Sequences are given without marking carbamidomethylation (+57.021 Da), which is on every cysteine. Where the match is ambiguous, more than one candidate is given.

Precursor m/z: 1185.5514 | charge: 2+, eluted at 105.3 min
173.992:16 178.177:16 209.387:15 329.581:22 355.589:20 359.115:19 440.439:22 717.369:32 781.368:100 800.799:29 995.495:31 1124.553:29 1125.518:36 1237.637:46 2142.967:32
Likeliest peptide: EDNIEM[+15.9949]QGTVLETLPNTM[+15.9949]FR - 90%
Molecular formula: C99H160N26O37S2
Calculated monoisotopic mass: 2369.0879 Da
Precursor error: +0.1 ppm
Share of listed intensity explained: 55%
Bonds covered: 5 of 19
Fragment annotation:
- y6, 781.368
- y10, 1237.637
- y6-CH4SO, 717.369
- y8, 995.495
- y9, 1124.553
- b3, 359.115

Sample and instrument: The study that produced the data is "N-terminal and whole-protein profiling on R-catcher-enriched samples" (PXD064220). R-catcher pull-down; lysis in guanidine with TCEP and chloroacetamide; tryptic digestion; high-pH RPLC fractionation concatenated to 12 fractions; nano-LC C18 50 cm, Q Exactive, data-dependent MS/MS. Recorded for this sample: organism: Homo sapiens; material: cell line lysate, R-catcher-enriched proteins; treatment: R-catcher pull-down (N-terminal arginylation binder); extract: whole-protein tryptic digest, high-pH RPLC fractionated; fraction: high-pH fraction 08. Proteolysis was carried out with trypsin. Fragmentation by HCD; spectra measured on Q Exactive.